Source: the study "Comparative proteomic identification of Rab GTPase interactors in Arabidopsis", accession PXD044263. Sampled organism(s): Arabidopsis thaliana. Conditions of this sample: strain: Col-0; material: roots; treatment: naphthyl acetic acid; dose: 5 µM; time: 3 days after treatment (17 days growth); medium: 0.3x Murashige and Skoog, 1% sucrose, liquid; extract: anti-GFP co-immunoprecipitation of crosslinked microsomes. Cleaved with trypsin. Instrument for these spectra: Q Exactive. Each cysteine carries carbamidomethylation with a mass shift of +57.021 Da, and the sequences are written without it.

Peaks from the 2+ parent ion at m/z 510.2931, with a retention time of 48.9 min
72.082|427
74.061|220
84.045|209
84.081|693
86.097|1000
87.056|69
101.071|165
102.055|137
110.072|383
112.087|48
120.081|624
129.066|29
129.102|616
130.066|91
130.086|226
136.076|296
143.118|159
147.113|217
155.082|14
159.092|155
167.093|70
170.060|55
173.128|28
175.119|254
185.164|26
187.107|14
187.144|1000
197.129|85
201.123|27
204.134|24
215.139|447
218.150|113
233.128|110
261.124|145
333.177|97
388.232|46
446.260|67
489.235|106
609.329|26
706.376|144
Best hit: TIVPYIDAK, secure
Monoisotopic mass: 1018.5699 Da; Share of listed intensity explained: 70%; Bonds covered: 7 of 8; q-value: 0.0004
Annotated peaks: [(187.144, "a2"), (86.097, "L/I immonium"), (84.081, "K-NH3 immonium"), (129.102, "y1-H2O"), (215.139, "b2"), (72.082, "V immonium"), (136.076, "Y immonium"), (130.086, "y1-NH3"), (74.061, "a1"), (147.113, "y1"), (261.124, "PY internal"), (706.376, "y6"), (218.150, "y2"), (233.128, "PY-CO internal"), (489.235, "PYID internal"), (333.177, "y3"), (197.129, "b2-H2O"), (446.260, "y4"), (201.123, "y2-NH3"), (609.329, "y5")]